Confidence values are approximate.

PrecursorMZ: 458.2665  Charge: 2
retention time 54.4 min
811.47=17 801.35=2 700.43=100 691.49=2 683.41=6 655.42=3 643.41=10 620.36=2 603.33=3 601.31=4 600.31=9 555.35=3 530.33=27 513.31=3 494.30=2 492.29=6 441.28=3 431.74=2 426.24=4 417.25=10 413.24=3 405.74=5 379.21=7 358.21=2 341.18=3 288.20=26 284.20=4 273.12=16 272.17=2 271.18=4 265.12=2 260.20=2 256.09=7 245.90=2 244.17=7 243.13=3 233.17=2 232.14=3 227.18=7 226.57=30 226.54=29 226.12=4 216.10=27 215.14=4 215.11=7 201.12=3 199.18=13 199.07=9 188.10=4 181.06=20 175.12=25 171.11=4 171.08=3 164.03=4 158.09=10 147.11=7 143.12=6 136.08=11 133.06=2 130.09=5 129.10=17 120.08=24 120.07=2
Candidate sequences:
1) SQGLLELR 99%
Theoretical neutral mass: 914.5185 Da
Intensity explained: 59%
Bonds covered: 6 of 7
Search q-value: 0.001
Source protein: Aminotransferase (CBS1_05355, A0ABX5QRW2)
Organism: Fervidobacterium changbaicum
Residues whose order the peaks leave open: S1-Q2
Assignments:
811.47=17 [y7-NH3] 801.35=2 [?] 700.43=100 [y6] 691.49=2 [?] 683.41=6 [y6-NH3] 655.42=3 [?] 643.41=10 [y5] 620.36=2 [?] 603.33=3 [?] 601.31=4 [?] 600.31=9 [?] 555.35=3 [?] 530.33=27 [y4] 513.31=3 [y4-NH3] 494.30=2 [?] 492.29=6 [?] 441.28=3 [?] 431.74=2 [?] 426.24=4 [?] 417.25=10 [y3] 413.24=3 [int GLLE] 405.74=5 [y7-H2O²⁺] 379.21=7 [?] 358.21=2 [?] 341.18=3 [?] 288.20=26 [y2] 284.20=4 [int GLL] 273.12=16 [b3] 272.17=2 [?] 271.18=4 [y2-NH3] 265.12=2 [?] 260.20=2 [?] 256.09=7 [b3-NH3] 245.90=2 [?] 244.17=7 [?] 243.13=3 [int LE] 233.17=2 [?] 232.14=3 [?] 227.18=7 [int LL] 226.57=30 [?] 226.54=29 [?] 226.12=4 [?] 216.10=27 [b2] 215.14=4 [int LE-CO] 215.11=7 [?] 201.12=3 [?] 199.18=13 [int LL-CO] 199.07=9 [b2-NH3] 188.10=4 [a2] 181.06=20 [?] 175.12=25 [y1] 171.11=4 [int GL] 171.08=3 [?] 164.03=4 [?] 158.09=10 [y1-NH3] 147.11=7 [?] 143.12=6 [int GL-CO] 136.08=11 [?] 133.06=2 [?] 130.09=5 [?] 129.10=17 [?] 120.08=24 [?] 120.07=2 [?]

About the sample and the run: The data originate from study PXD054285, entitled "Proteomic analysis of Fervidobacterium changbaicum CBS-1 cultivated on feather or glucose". The sample comes from Fervidobacterium changbaicum. Conditions of this sample: strain: CBS-1; genome: CP026721. The digestion used trypsin. For these measurements the instrument was Orbitrap Exploris 480.